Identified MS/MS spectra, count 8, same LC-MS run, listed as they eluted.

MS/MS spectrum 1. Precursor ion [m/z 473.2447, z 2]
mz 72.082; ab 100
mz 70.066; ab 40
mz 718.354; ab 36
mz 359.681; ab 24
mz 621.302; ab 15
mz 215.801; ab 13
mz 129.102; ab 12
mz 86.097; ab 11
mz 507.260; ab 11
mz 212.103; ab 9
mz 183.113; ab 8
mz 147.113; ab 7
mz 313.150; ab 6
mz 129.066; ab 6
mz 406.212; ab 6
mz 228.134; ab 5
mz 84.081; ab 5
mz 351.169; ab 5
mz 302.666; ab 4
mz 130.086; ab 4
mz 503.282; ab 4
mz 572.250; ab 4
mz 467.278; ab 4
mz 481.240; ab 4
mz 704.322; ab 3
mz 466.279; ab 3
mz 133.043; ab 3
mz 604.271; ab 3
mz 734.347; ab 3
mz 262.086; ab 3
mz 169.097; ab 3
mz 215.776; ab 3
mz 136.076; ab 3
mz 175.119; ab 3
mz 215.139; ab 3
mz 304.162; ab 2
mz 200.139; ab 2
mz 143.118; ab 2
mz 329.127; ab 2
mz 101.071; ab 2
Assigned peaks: imm P = 70.07, imm V = 72.08, imm K-NH3 = 84.08, a2 = 101.07, b2 = 129.07, y1-H2O = 129.10, y1-NH3 = 130.09, imm C(cam) = 133.04, y1 = 147.11, a3 = 200.14, internal PN = 212.10, b3 = 228.13, internal TC(cam) = 262.09, internal PNT = 313.15, y6-NH3^2 = 351.17, y6^2 = 359.68, y3 = 406.21, y4 = 507.26, internal PNTC(cam)V = 572.25, y5-NH3 = 604.27, y5 = 621.30, y6 = 718.35
Best candidate: AGVPNTC(cam)VK, confident, 99%

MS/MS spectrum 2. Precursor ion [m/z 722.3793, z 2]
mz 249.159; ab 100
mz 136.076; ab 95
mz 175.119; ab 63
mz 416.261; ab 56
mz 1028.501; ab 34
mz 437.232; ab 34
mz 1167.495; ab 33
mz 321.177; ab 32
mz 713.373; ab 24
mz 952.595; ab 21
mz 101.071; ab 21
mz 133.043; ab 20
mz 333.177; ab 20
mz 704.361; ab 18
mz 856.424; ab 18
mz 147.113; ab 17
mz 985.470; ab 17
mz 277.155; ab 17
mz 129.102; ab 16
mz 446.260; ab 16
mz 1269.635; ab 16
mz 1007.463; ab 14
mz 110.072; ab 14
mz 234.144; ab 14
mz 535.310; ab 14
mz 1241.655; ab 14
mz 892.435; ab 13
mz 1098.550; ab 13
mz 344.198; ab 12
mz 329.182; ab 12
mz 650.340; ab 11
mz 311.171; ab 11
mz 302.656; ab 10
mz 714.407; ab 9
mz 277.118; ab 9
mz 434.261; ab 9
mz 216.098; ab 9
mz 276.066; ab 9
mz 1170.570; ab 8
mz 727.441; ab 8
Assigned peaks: imm Q = 101.07, y1 = 175.12, b3-H2O = 311.17, b3 = 329.18, y6^2 = 344.20, y4 = 416.26, y8^2 = 437.23, precursor-H2O^2 = 713.37, y8-NH3 = 856.42, y9-NH3 = 985.47, b9 = 1028.50, y10-NH3 = 1098.55, b11 = 1170.57, a12 = 1241.66, b12 = 1269.64
Best candidate: ISQLEGERDAAVR, confident, 99%
Probably mixed in: YIC(cam)DNQDTISSK (2+), giving y1 = 147.11, y2 = 234.14, b2 = 277.16, y3 = 321.18, y4 = 434.26, y5 = 535.31, y6 = 650.34, y8 = 892.44, y9 = 1007.46, y10 = 1167.50

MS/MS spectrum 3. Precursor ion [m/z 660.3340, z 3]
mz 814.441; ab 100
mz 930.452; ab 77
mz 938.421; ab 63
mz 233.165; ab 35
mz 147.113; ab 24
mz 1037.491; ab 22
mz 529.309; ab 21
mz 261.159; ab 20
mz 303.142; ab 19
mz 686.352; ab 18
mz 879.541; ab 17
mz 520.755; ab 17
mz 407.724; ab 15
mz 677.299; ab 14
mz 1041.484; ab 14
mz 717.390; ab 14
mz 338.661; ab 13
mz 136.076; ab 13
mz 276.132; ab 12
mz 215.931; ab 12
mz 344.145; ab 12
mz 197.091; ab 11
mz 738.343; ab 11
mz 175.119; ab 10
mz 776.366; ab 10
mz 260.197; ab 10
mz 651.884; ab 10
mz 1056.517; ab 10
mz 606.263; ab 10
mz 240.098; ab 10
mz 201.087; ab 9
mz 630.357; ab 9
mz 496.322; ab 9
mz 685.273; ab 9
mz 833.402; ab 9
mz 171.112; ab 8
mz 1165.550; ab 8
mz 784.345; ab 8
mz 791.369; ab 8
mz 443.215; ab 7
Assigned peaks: y1 = 147.11, internal VA = 171.11, b2-H2O = 197.09, internal AE = 201.09, b3 = 344.15, y7^2 = 407.72, b4 = 443.22, y4 = 529.31, y5 = 630.36, y6 = 717.39, b7 = 738.34, b8-H2O = 791.37, y7 = 814.44, b9 = 938.42, b10 = 1037.49, b11 = 1165.55
Best candidate: (ac)-TAEVAHSAEVQPSTPERK, confident, 99%

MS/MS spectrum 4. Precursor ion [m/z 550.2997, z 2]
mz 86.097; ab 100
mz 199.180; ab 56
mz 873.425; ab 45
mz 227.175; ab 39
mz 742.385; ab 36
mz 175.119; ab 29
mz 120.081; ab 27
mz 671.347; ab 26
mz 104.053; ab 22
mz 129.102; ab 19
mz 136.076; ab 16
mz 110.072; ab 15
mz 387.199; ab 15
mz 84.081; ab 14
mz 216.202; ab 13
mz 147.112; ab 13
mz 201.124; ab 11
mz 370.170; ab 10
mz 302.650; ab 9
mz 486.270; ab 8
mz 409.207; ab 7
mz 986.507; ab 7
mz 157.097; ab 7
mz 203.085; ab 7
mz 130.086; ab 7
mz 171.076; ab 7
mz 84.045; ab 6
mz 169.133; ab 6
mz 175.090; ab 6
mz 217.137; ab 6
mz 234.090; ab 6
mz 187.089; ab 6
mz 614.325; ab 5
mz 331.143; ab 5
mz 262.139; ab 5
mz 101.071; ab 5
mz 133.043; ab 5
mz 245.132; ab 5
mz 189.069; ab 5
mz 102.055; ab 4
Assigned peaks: imm Q-NH3 = 84.05, imm L/I = 86.10, imm Q = 101.07, imm M = 104.05, internal MA-CO = 175.09, y1 = 175.12, a2 = 199.18, internal MA = 203.09, internal LM-CO = 217.14, b2 = 227.18, internal LM = 245.13, y3-NH3 = 370.17, y3 = 387.20, b5 = 486.27, y6 = 671.35, y7 = 742.39, y8 = 873.43, y9 = 986.51
Best candidate: ILMAGQVPDR, confident, 99%

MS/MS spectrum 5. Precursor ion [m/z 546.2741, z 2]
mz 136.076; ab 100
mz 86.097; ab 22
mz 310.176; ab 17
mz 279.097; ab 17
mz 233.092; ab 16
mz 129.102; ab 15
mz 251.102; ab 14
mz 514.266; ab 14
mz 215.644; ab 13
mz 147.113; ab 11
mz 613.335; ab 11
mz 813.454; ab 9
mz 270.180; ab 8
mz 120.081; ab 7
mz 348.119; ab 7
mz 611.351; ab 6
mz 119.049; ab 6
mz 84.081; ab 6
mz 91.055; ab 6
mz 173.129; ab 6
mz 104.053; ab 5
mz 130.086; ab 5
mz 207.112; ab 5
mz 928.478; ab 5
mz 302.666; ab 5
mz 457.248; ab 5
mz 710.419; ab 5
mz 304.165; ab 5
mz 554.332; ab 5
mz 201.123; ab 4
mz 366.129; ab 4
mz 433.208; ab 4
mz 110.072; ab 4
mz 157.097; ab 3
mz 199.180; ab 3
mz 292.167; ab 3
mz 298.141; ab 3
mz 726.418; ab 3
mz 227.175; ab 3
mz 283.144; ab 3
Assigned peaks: imm K-NH3 = 84.08, imm L/I = 86.10, imm F = 120.08, y1-H2O = 129.10, y1-NH3 = 130.09, imm Y = 136.08, y1 = 147.11, internal SL-CO = 173.13, internal SL = 201.12, a2 = 251.10, b2 = 279.10, y2-H2O = 292.17, internal VGF = 304.17, y2 = 310.18, b3-H2O = 348.12, b3 = 366.13, y3 = 457.25, y4 = 514.27, y5 = 613.34, y6 = 726.42, y7 = 813.45, y8 = 928.48
Best candidate: YDSLVGFYK, confident, 99%
Probably mixed in: GVLLVGPPGVGK (2+), giving b2 = 157.10, b3 = 270.18, y6 = 554.33, y7 = 611.35, y8 = 710.42

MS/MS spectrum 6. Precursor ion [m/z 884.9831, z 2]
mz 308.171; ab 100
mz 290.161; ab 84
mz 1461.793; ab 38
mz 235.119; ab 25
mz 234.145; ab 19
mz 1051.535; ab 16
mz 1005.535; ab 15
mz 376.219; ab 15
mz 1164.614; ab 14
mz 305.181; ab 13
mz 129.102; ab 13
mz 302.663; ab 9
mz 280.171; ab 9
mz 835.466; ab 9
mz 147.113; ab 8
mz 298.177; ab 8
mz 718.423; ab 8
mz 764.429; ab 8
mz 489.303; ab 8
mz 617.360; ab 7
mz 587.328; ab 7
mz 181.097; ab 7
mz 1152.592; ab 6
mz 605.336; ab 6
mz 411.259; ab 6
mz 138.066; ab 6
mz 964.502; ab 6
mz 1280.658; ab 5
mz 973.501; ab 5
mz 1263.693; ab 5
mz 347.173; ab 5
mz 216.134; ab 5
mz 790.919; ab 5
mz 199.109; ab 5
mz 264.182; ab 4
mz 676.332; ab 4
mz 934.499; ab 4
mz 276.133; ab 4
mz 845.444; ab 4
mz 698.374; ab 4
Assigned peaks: y1-H2O = 129.10, y1 = 147.11, internal PT-H2O = 181.10, internal PT = 199.11, y2-H2O = 216.13, y2 = 234.15, internal HP = 235.12, internal FQ = 276.13, b3-H2O = 290.16, internal PTV = 298.18, y3 = 305.18, b3 = 308.17, internal AFQ = 347.17, y4 = 376.22, internal PTVI = 411.26, y5 = 489.30, b6-H2O = 587.33, b6 = 605.34, y6 = 617.36, b7 = 718.42, y7 = 764.43, y15-H2O^2 = 790.92, y8 = 835.47, b9 = 934.50, y9 = 964.50, b10 = 1005.54, y10 = 1051.54, y11 = 1164.61, y12 = 1263.69, b12 = 1280.66, y14 = 1461.79
Best candidate: GLHPTVISEAFQLAASK, confident, 99%

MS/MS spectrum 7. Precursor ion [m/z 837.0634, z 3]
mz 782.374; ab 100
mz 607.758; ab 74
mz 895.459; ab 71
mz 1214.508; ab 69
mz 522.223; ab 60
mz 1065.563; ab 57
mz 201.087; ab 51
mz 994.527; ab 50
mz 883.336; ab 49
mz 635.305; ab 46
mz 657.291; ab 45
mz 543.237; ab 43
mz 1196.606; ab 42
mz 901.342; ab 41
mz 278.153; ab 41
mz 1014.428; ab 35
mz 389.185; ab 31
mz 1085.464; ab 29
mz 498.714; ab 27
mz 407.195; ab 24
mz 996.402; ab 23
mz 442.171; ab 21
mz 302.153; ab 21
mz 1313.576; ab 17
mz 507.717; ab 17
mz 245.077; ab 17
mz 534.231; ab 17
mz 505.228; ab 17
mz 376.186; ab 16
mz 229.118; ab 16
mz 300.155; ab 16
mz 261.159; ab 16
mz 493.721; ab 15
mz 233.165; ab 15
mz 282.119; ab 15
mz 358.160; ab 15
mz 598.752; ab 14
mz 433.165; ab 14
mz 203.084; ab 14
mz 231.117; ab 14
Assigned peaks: internal AE = 201.09, internal MA = 203.08, internal EV = 229.12, internal VM = 231.12, internal LF-CO = 233.17, internal DE = 245.08, internal LF = 261.16, y2 = 278.15, b3 = 282.12, internal AEV = 300.16, internal VMA = 302.15, internal LDE = 358.16, internal FLD = 376.19, y3-H2O = 389.19, y3 = 407.20, b9-H2O^2 = 442.17, b10-H2O^2 = 498.71, internal FLDE = 505.23, b10^2 = 507.72, y4 = 522.22, b11-H2O^2 = 534.23, b11^2 = 543.24, b12-H2O^2 = 598.75, b12^2 = 607.76, y5 = 635.31, b13^2 = 657.29, y6 = 782.37, b9-H2O = 883.34, y7 = 895.46, b9 = 901.34, y8 = 994.53, b10 = 1014.43, y9 = 1065.56, b11 = 1085.46, y10 = 1196.61, b12 = 1214.51, b13 = 1313.58
Best candidate: SGHPTSC(cam)SSIAEVMAVLFLDEMK, confident, 99%

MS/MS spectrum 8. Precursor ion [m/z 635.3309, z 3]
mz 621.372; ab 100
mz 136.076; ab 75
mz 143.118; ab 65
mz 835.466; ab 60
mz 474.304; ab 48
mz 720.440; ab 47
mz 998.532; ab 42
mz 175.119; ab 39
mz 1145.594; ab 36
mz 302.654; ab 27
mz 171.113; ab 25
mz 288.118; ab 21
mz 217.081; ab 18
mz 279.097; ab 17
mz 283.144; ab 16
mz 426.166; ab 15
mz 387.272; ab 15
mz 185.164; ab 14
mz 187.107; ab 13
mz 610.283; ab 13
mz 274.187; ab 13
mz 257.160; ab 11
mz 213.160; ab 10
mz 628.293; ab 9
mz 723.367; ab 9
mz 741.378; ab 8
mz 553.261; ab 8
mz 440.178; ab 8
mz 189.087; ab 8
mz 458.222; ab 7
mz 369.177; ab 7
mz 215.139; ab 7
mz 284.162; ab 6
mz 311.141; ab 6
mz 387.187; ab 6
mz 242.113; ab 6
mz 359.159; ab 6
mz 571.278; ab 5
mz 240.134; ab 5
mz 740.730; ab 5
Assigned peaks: imm Y = 136.08, a2 = 143.12, b2 = 171.11, y1 = 175.12, internal LV-CO = 185.16, internal VS = 187.11, internal ST = 189.09, internal LV = 213.16, internal TI = 215.14, internal SE = 217.08, b3-H2O = 240.13, y2-NH3 = 257.16, y2 = 274.19, internal YD = 279.10, internal FY-CO = 283.14, internal SEA = 288.12, internal FY = 311.14, b4-H2O = 369.18, b4 = 387.19, y3 = 387.27, internal FYD = 426.17, b5 = 458.22, y4 = 474.30, y5 = 621.37, b7-H2O = 628.29, y6 = 720.44, b8-H2O = 741.38, y7 = 835.47, y8 = 998.53, y9 = 1145.59
Best candidate: AVSEASTIFYDVFSLVR, confident, 99%

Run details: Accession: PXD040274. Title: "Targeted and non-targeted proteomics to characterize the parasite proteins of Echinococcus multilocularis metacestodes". Taxonomy: Echinococcus multilocularis. The proteins were cleaved with trypsin. These are HCD spectra.